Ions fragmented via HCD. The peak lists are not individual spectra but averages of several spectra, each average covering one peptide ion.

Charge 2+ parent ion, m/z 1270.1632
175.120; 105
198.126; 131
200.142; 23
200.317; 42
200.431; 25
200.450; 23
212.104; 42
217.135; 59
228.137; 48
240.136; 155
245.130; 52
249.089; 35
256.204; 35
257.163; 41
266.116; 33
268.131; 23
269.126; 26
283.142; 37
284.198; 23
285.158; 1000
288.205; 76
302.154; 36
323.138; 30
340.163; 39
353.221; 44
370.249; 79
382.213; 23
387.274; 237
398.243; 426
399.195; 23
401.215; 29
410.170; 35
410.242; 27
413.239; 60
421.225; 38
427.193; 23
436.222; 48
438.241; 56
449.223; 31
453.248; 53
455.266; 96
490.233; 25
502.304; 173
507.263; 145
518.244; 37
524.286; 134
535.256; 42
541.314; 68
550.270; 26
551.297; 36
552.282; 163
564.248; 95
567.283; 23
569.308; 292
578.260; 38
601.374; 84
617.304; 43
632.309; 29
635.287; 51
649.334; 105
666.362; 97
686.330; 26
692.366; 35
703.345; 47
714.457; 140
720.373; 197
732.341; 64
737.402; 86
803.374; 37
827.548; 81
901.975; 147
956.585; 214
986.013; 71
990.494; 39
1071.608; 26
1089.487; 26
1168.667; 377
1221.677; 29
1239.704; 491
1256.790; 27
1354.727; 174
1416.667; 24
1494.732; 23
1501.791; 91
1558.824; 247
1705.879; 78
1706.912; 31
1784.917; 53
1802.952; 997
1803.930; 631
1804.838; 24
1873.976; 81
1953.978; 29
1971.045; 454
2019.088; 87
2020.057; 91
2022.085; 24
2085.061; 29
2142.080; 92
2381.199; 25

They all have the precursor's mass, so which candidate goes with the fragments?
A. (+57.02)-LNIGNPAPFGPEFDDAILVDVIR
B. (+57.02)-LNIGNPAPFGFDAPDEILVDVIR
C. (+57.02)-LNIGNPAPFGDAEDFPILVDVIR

Answer: B

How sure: confident
Labelled peaks: 175.120 y1+; 288.205 y2+; 387.274 y3+; 502.304 y4+; 601.374 y5+; 714.457 y6+; 827.548 y7+; 956.585 y8+; 1071.608 y9+; 1168.667 y10+; 1239.704 y11+; 1354.727 y12+; 1501.791 y13+; 1558.824 y14+; 1705.879 y15+; 1802.952 y16+; 901.975 y16++; 1873.976 y17+; 1971.045 y18+; 986.013 y18++; 2085.061 y19+; 2142.080 y20+; 285.158 b2+; 398.243 b3+; 455.266 b4+; 569.308 b5+; 666.362 b6+; 737.402 b7+; 1221.677 y11-H2O+; 1784.917 y16-H2O+; 268.131 b2-NH3+; 438.241 b4-NH3+; 551.297 b5-H2O+; 552.282 b5-NH3+; 649.334 b6-NH3+; 720.373 b7-NH3+; 2020.057 b19-H2O+; 257.163 a2+; 370.249 a3+; 541.314 a5+; 200.142 internal NI-CO; 212.104 internal NP; 217.135 internal PF-CO; 228.137 internal NI; 245.130 internal PF; 269.126 internal GNP; 283.142 internal NPA; 302.154 internal PFG; 340.163 internal GNPA; 382.213 internal IGNP; 399.195 internal NIGN; 449.223 internal PFGF; 564.248 internal PFGFD; 617.304 internal PAPFGF; 635.287 internal PFGFDA; 1803.930 y16+ isotope